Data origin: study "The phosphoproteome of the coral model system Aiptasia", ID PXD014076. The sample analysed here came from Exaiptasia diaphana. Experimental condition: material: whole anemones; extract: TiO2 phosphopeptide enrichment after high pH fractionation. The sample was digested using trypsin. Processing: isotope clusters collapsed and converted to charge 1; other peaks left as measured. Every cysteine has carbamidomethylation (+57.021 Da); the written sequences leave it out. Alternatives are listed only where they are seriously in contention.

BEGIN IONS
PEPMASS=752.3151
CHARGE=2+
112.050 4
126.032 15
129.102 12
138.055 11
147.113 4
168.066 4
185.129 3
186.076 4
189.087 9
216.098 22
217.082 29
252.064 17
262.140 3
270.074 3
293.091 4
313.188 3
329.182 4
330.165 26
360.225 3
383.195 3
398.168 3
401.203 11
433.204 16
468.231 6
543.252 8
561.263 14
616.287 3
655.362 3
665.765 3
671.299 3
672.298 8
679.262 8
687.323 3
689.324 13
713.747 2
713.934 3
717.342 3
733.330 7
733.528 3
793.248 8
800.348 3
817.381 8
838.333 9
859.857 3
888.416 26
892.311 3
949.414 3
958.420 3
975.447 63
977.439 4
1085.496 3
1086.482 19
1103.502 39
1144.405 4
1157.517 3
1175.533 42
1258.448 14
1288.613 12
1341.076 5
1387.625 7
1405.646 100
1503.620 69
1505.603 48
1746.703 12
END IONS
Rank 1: (-17.03)-QRS(+79.97)NEDVHDNVK
Assignment confidence: 0.90
Calculated mass: 1502.6151 Da
Mass error: +0.4 ppm
Share of listed intensity explained: 15%
Backbone bonds with an ion: 5 of 11
Observed mass: 1502.616 Da
Residues the ladder does not order: Q1-D6, H8-D9
Identified fragments: 129.102 [y1-H2O] | 147.113 [y1] | 360.225 [y3] | 679.262 [b11^2+] | 793.248 [b6] | 892.311 [b7] | 1144.405 [b9] | 1258.448 [b10] | 1503.620 [prec]